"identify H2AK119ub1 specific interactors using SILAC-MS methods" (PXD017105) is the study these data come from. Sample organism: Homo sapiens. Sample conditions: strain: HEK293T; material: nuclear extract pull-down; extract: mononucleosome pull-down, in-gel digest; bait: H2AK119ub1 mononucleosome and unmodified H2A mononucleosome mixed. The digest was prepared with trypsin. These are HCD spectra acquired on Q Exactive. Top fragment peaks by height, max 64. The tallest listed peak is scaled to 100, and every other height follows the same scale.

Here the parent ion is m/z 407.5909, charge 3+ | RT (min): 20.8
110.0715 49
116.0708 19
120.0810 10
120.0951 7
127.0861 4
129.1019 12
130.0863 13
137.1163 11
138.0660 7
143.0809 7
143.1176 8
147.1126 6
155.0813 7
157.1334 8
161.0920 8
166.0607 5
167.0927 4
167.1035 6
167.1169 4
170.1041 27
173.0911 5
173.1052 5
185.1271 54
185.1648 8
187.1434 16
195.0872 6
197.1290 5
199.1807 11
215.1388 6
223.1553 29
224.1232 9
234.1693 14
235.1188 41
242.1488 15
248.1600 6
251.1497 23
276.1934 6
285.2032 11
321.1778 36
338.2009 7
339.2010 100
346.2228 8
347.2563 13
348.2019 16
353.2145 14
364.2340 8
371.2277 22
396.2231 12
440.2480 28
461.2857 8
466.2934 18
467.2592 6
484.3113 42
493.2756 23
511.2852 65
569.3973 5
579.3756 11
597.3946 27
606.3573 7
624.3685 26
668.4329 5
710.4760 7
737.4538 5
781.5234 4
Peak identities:
ion	m/z
y1	185.1271
y2	242.1488
y3	339.2010
y3++	170.1041
y4	440.2480
y5	511.2852
y6	624.3685
y7	737.4538
b2	234.1693
b3	371.2277
b4	484.3113
b5	597.3946
b6	710.4760
b7	781.5234
y1-H2O	167.1169
y5-H2O	493.2756
y6-H2O	606.3573
b3-H2O	353.2145
a5	569.3973
internal PG-CO	127.0861
internal PG	155.0813
internal AT	173.0911
internal HI-CO	223.1553
internal PH	235.1188
internal HI	251.1497
internal PHI	348.2019
internal HII	364.2340
internal PHII	461.2857
Imm-H	110.0715
What it could be:
* K(+8)PHIIIATPGR(+10) - 99%
Calculated monoisotopic mass: 1219.7520 Da; Explained intensity: 67%; Cleavages seen: 9 of 10; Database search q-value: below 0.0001; Protein match: Probable ATP-dependent RNA helicase DDX47 (DDX47, Q9H0S4); Taxon: Homo sapiens; Measured neutral mass: 1219.751 Da; Order not shown by the fragments: K1-P2